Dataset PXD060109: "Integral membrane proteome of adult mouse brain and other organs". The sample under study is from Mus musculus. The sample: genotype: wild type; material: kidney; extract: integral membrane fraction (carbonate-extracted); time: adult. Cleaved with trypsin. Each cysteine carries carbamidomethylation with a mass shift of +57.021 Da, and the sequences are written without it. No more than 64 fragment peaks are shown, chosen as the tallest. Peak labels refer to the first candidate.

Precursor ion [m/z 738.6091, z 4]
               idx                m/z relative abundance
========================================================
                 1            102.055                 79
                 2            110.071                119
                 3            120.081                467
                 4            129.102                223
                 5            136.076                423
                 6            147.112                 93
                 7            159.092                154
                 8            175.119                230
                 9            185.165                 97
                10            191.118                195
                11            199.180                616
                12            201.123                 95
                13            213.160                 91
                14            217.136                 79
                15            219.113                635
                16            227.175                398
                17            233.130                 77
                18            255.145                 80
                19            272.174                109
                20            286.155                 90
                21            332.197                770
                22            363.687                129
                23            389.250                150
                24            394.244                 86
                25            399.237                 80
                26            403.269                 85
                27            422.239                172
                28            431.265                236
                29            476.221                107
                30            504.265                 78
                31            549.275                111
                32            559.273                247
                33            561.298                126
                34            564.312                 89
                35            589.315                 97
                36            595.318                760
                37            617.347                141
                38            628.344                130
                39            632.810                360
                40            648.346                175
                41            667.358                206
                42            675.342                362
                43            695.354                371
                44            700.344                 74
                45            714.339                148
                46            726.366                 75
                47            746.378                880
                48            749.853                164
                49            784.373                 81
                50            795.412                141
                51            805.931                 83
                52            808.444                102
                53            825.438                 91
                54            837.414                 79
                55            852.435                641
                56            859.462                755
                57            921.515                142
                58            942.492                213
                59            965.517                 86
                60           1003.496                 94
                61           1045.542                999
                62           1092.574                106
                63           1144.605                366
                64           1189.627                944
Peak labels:
852.435  y(7)
120.081  imm F
136.076  imm Y
632.810  b(10) 2+
559.273  b(9) 2+
175.119  y(1)
648.346  y(5)
749.853  b(12) 2+
714.339  b(11) 2+
795.412  y(6)
363.687  b(6) 2+
110.071  imm H
549.275  y(4)
272.174  y(2)
476.221  b(4)
589.315  b(5)
825.438  b(7)
286.155  b(5)-H2O 2+
965.517  y(8)
784.373  b(13)-H2O 2+
255.145  y(2)-NH3
102.055  imm E
726.366  b(6)
Call: RFGDIHVYEFYASTEGNIGFVNYPR
Probability correct: 99%
Modifications: none
Calculated monoisotopic mass: 2950.4038 Da
Error: +1.2 ppm
Backbone bonds with an ion: 15 of 24
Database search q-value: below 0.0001
Taxon: Mus musculus
Observed mass: 2950.407 Da
Order not fixed by the main ion series: R1-D4, Y8-E9, S13-N17, N22-Y23
Probably co-isolated: AFIVWLANGDTLR, charge 2, m/z 738.40; its peaks: b(2) 219.113, b(3) 332.197, y(3) 389.250, b(4) 431.265, y(5) 561.298, b(5) 617.347, y(6) 675.342, y(7) 746.378, y(8) 859.462, y(9) 1045.542, y(10) 1144.605